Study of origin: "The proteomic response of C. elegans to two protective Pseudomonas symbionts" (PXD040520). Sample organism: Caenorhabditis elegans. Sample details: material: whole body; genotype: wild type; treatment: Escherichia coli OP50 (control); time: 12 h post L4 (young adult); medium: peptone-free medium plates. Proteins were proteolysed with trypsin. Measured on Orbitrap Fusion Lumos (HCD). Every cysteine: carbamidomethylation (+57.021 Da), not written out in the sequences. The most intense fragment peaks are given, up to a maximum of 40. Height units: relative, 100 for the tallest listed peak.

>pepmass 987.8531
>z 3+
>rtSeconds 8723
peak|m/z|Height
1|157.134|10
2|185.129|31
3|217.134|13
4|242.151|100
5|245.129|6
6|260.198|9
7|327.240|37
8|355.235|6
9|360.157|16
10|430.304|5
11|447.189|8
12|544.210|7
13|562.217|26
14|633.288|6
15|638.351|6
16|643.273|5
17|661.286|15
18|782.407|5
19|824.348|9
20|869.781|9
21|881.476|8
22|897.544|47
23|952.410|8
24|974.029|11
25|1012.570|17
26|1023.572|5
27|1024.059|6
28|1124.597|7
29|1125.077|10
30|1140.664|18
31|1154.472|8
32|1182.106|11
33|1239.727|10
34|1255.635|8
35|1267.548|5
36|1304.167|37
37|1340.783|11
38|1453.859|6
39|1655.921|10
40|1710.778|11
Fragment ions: a2 = 157.134 | b2 = 185.129 | internal PF-CO = 217.134 | b3 = 242.151 | internal PF = 245.129 | y2 = 260.198 | a4 = 327.240 | b4 = 355.235 | internal PFD = 360.157 | y4 = 430.304 | internal PFDS = 447.189 | internal PFDSD = 562.217 | internal PELQAV = 638.351 | internal PFDSDV = 661.286 | y8 = 897.544 | y17++ = 974.029 | y9 = 1012.570 | y18++ = 1023.572 | y20++ = 1124.597 | y10 = 1140.664 | y21++ = 1182.106 | y11 = 1239.727 | y22++ = 1255.635 | y23++ = 1304.167 | y12 = 1340.783 | y13 = 1453.859 | y15 = 1655.921
Putative peptide: IAGLPFDSDVYQSDLTVKDPELQAVLK
Probability: 0.99
Chemical formula: C134H213N31O44
Calculated mass: 2960.5383 Da
Error: -0.3 ppm
Bond coverage: 17 of 26
Protein's organism: Caenorhabditis elegans
Observed mass: 2960.537 Da